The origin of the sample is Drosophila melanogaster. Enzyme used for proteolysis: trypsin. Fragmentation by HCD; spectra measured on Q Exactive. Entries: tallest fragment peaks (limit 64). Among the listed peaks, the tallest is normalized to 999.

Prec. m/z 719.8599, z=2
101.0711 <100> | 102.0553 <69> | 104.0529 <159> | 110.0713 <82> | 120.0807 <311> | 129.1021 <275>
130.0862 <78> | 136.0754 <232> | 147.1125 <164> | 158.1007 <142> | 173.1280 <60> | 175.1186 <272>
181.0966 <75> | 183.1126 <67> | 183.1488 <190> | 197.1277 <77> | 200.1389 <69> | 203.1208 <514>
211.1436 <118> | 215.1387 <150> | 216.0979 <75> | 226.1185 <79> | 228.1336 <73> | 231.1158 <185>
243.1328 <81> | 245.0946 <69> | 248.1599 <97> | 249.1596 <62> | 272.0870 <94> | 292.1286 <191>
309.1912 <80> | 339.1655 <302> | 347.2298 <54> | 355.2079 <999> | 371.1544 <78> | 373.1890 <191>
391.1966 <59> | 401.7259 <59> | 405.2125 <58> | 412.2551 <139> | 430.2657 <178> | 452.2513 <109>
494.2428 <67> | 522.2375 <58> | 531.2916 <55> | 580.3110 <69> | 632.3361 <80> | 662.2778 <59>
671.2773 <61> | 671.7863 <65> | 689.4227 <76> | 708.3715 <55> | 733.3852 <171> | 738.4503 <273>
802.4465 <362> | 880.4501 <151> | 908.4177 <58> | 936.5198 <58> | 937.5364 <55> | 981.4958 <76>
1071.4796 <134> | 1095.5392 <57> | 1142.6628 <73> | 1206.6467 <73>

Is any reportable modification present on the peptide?
No reportable modification.

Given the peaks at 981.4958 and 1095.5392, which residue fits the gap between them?
The gap amounts to 114.0434; the matching residue is asparagine (N) at residue mass 114.0429.

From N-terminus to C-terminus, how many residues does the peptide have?
13 residues in total.

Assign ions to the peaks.
175.1186 y_1 +R, 531.2916 y_5, 632.3361 y_6 +T, 733.3852 y_7 +T, 880.4501 y_8 +F, 981.4958 y_9 +T, 1095.5392 y_10 +N, 243.1328 b_2 +EL, 102.0553 a_1, 215.1387 a_2, 120.0807 immonium F

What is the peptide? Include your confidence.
{"ELTNTFTTGEVAR": "very high"}

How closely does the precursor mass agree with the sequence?
From the calculated m/z, 719.8623, an error of -3.3 ppm follows.

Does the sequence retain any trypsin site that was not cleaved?
Count: 0.

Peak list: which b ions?
b2.